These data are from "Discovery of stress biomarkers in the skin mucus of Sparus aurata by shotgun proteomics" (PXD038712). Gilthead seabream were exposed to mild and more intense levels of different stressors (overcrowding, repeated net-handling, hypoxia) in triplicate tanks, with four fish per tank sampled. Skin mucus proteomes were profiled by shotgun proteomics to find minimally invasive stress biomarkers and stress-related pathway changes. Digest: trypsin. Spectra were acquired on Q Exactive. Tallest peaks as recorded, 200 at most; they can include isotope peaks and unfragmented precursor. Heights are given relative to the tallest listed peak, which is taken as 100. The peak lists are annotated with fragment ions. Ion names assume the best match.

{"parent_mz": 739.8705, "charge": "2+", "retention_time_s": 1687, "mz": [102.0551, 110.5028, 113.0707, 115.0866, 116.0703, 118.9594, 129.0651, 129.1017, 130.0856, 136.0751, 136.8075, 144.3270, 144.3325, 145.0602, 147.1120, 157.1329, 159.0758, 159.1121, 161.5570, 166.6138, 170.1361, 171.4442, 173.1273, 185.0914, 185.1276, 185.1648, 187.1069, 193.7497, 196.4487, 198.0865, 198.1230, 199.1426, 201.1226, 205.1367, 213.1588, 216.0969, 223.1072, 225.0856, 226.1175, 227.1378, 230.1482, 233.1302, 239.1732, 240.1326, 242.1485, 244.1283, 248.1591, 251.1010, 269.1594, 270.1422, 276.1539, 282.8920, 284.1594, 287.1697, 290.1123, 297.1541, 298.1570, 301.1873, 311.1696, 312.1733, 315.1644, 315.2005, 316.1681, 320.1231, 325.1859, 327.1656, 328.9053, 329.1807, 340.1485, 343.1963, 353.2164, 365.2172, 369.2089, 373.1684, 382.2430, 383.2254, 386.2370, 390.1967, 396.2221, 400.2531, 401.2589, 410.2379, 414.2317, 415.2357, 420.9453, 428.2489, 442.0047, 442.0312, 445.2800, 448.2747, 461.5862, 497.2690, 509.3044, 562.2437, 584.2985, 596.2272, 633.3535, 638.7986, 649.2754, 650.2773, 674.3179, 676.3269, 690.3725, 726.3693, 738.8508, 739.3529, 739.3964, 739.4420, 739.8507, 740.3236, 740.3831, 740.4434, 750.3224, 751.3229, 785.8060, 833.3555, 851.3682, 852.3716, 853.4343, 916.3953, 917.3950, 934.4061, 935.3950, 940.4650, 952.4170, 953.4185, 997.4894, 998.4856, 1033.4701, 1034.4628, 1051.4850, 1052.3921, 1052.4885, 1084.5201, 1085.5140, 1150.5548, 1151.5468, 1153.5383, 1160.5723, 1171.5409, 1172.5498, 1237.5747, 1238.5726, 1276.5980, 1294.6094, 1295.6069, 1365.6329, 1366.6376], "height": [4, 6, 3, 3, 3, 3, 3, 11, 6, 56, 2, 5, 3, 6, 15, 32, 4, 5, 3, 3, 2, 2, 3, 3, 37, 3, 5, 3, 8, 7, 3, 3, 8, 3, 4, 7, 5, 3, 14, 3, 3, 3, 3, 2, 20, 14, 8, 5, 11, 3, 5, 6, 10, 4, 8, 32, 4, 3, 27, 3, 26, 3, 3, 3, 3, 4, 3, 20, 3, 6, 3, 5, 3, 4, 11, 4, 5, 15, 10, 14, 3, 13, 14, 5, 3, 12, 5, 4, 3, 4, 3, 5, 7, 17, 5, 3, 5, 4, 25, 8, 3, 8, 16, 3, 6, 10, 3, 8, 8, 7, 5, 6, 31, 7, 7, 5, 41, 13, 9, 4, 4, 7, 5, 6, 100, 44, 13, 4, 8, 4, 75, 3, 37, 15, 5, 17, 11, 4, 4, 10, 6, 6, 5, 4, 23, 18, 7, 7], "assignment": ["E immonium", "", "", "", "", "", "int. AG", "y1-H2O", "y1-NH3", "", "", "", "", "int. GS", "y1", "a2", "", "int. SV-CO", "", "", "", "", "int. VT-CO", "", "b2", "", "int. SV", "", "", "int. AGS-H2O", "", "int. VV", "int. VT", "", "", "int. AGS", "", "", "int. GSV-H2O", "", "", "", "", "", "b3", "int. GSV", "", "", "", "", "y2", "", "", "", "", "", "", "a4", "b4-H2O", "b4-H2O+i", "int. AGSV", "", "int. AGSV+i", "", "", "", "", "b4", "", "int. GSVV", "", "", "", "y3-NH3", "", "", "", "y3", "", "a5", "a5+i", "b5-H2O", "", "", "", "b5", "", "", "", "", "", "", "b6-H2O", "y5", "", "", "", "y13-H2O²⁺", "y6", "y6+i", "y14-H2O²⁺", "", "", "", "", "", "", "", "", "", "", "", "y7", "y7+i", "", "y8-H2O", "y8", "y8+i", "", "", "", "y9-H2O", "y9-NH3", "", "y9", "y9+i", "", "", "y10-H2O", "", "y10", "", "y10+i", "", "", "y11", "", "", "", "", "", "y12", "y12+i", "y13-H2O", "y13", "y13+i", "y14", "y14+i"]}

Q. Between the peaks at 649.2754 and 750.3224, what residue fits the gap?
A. Difference 101.0470, in line with threonine (T) (residue mass 101.0477).

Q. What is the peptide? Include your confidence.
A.
* IAGSVVTTTSGDNEK (prob. 0.99)

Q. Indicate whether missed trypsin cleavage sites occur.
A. None were missed.

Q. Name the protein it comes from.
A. Kallikrein-15-like (LOC115589334, A0A671VXU5), residues 143 to 157.